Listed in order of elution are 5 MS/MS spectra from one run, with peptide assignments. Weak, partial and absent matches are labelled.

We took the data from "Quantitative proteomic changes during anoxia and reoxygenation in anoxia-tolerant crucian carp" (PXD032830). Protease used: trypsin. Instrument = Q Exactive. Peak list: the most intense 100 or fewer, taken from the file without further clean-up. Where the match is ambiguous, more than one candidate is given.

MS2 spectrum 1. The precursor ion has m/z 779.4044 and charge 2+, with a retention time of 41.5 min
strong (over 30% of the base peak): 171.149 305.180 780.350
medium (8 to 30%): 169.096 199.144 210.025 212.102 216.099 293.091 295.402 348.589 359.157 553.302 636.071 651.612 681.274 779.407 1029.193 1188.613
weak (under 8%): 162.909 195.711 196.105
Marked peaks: 169.096 [int PA], 171.149 [a2], 199.144 [b2], 212.102 [int NP], 216.099 [int NT], 305.180 [y3], 779.407 [parent++], 1188.613 [y11]
Leading candidate: VVGNPANTNC(cam)LIASK (0.60) or another sequence or form (0.40)

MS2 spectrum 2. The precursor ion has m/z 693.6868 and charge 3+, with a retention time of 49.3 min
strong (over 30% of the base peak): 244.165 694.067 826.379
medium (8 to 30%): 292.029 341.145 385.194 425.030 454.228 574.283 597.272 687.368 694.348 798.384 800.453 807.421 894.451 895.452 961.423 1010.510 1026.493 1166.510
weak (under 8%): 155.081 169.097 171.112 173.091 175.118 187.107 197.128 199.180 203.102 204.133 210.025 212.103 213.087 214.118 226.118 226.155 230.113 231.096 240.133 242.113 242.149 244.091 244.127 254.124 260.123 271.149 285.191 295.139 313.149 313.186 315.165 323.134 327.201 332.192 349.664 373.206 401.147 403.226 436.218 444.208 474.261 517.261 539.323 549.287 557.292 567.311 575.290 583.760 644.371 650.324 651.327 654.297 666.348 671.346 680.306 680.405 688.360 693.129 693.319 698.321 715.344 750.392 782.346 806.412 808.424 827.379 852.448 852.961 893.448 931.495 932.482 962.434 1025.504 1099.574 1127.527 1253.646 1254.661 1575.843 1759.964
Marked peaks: 212.103 [int PGG], 226.155 [y2-H2O], 244.091 [int GGE], 244.165 [y2], 254.124 [b2-NH3], 271.149 [b2], 341.145 [int PGGE], 349.664 [b6++], 385.194 [b3], 454.228 [int PGGEL], 517.261 [y5], 567.311 [int PGGELL], 574.283 [y6], 575.290 [y6 M+1], 583.760 [b11++], 597.272 [b5], 680.306 [b6-H2O], 687.368 [y7], 698.321 [b6], 798.384 [a7], 800.453 [y8], 826.379 [b7], 827.379 [b7 M+1], 1166.510 [b11]
Leading candidate: NRNPDTQPGGELLLGGTDPK (0.99)
PTMs: none
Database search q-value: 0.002

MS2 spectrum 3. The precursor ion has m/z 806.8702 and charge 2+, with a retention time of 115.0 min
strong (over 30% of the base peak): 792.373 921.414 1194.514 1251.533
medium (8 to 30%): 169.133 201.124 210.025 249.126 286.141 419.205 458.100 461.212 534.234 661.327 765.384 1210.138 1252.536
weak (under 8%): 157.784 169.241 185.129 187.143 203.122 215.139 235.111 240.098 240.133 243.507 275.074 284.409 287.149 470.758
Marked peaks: 249.126 [y2], 286.141 [int DGI], 287.149 [b2-NH3], 419.205 [b3], 461.212 [b7++], 661.327 [b5], 792.373 [b6], 921.414 [b7], 1194.514 [b10], 1251.533 [b11], 1252.536 [b11 M+1]
Leading candidate: RFDEIMEASDGIMV (0.99)
PTMs: none
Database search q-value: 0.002

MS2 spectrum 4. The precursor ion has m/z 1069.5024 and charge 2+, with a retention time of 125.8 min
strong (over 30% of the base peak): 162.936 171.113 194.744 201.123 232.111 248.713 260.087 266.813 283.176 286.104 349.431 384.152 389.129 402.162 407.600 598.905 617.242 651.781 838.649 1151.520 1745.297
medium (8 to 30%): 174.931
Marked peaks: 260.087 [b3], 283.176 [int PGK], 384.152 [b5-H2O], 389.129 [int PMC(cam)], 402.162 [b5], 617.242 [int PMC(cam)VE], 1151.520 [y10]
Leading candidate: SGDAAIVEMIPGKPMC(cam)VESF (0.60) or another sequence or form (0.40)

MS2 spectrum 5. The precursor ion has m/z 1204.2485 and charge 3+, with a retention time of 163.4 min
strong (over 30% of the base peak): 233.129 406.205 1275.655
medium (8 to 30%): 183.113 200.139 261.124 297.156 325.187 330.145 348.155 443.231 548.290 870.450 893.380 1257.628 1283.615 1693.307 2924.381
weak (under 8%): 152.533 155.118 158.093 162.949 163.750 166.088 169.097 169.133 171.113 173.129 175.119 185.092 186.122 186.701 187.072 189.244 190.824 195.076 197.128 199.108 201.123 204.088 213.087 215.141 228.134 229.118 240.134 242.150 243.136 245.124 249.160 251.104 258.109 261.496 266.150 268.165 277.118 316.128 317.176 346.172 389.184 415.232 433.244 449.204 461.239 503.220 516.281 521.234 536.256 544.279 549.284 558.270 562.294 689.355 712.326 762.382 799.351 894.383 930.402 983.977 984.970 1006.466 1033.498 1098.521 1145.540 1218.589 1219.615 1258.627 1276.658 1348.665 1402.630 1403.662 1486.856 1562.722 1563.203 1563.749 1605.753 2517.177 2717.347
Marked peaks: 158.093 [y1-NH3], 166.088 [y3-H2O++], 173.129 [int SI-CO], 175.119 [y1], 183.113 [int SI-H2O], 197.128 [int IT-H2O], 200.139 [a2], 201.123 [int SI], 215.141 [int IT], 228.134 [b2], 229.118 [int EV], 242.150 [int LQ], 243.136 [int EL], 245.124 [y2-NH3], 251.104 [int YS], 258.109 [int QE], 261.124 [y5++], 277.118 [int FE], 325.187 [b3], 330.145 [int PYS-H2O], 348.155 [int PYS], 389.184 [y4-NH3], 406.205 [y4], 461.239 [int LPYS], 503.220 [y5-H2O], 521.234 [y5], 893.380 [y9], 894.383 [y9 M+1], 983.977 [y18++], 1006.466 [y10], 1033.498 [y19++], 1145.540 [y11-NH3], 1218.589 [y22++], 1257.628 [y12-H2O], 1258.627 [y12-H2O M+1], 1275.655 [y12], 1276.658 [y12 M+1]
Leading candidate: NLPYSITQEELQEVFEQATDIRIPMGSN(deam)GSSR (0.90)
PTMs: deamidation on N28
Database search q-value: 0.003